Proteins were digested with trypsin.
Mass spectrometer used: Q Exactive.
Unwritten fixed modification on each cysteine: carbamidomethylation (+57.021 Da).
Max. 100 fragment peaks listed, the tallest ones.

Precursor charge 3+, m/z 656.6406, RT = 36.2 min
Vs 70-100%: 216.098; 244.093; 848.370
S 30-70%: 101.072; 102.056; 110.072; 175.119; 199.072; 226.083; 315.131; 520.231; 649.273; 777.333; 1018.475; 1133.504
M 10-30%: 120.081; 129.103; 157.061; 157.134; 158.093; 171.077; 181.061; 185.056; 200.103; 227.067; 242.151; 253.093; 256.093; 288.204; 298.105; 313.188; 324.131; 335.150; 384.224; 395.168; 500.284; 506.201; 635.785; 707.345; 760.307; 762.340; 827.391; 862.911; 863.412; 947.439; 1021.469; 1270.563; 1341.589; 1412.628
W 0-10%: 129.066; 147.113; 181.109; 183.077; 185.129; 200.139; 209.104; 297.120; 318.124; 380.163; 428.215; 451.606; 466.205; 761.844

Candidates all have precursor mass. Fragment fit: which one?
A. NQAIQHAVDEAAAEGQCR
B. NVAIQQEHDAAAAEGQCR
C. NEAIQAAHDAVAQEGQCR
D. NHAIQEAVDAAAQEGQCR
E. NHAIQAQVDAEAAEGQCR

Choice C, NEAIQAAHDAVAQEGQCR. b and y ions matched in the spectrum: 5 for A, 4 for B, 19 for C, 6 for D and 4 for E.

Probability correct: 0.99
Fragment annotation:
| m/z | ion |
|---|---|
| 175.119 | y1 |
| 335.150 | y2 |
| 520.231 | y4 |
| 649.273 | y5 |
| 777.333 | y6 |
| 848.370 | y7 |
| 947.439 | y8 |
| 1018.475 | y9 |
| 1133.504 | y10 |
| 1270.563 | y11 |
| 635.785 | y11++ |
| 1341.589 | y12 |
| 1412.628 | y13 |
| 827.391 | y15++ |
| 862.911 | y16++ |
| 244.093 | b2 |
| 315.131 | b3 |
| 428.215 | b4 |
| 1021.469 | b10 |
| 158.093 | y1-NH3 |
| 318.124 | y2-NH3 |
| 760.307 | y6-NH3 |
| 380.163 | y6-H2O++ |
| 761.844 | y14-H2O++ |
| 762.340 | y14-NH3++ |
| 226.083 | b2-H2O |
| 227.067 | b2-NH3 |
| 297.120 | b3-H2O |
| 298.105 | b3-NH3 |
| 216.098 | a2 |
| 157.134 | internal-AI-CO |
| 181.109 | internal-AH-CO |
| 185.129 | internal-AI |
| 200.103 | internal-QA |
| 209.104 | internal-AH |
| 242.151 | internal-IQ |
| 253.093 | internal-HD |
| 313.188 | internal-AIQ |
| 324.131 | internal-AHD |
| 384.224 | internal-AIQA |
| 395.168 | internal-AAHD |
| 101.072 | imm(Q) |
| 102.056 | imm(E) |
| 110.072 | imm(H) |
| 863.412 | y16++ iso1 |